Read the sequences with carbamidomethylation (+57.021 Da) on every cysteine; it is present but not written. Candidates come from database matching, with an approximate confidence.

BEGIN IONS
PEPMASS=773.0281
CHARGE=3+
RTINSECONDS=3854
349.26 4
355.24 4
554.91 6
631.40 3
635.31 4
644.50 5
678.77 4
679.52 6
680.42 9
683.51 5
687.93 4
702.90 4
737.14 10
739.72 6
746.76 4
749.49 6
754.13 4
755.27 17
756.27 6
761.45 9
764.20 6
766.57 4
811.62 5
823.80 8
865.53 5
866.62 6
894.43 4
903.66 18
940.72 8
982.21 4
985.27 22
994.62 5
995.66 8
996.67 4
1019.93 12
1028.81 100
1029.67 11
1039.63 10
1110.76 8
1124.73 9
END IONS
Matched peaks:
355.24,y3
683.51,y6
811.62,y7
940.72,y8
1039.63,y9
1110.76,y10
766.57,y15 2+
823.80,y16 2+
903.66,y17 2+
985.27,y18 2+
1028.81,y19 2+
349.26,b3
554.91,b10 2+
754.13,b14 2+
982.21,b18 2+
680.42,b13-H2O 2+ or y19-H2O 3+
1019.93,y19-H2O 2+ or y19-NH3 2+
Putative peptide: TCSYCNGAGHVAVEQNTILGR[Label:13C(6)15N(4)] [near certain, 99%]
Mods: a heavy SILAC label on R21
Calculated mass: 2316.0615 Da
Precursor mass error: +0.4 ppm
Explained intensity: 61%
Source protein: Chaperone protein DnaJ (dnaJ, A6QHC2)
Species: Staphylococcus aureus
Stretches of unproven order: T1-C2, G7-H10, N16-I18, L19-R21

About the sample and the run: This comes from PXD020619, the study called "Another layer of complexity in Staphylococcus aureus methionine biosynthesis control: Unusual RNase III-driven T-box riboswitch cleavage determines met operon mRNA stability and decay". The material is from Staphylococcus aureus subsp. aureus str. Newman. Proteins were digested with trypsin. Which fragmentation method? CID. Fragments were measured at unit resolution, so match them within 0.5 m/z.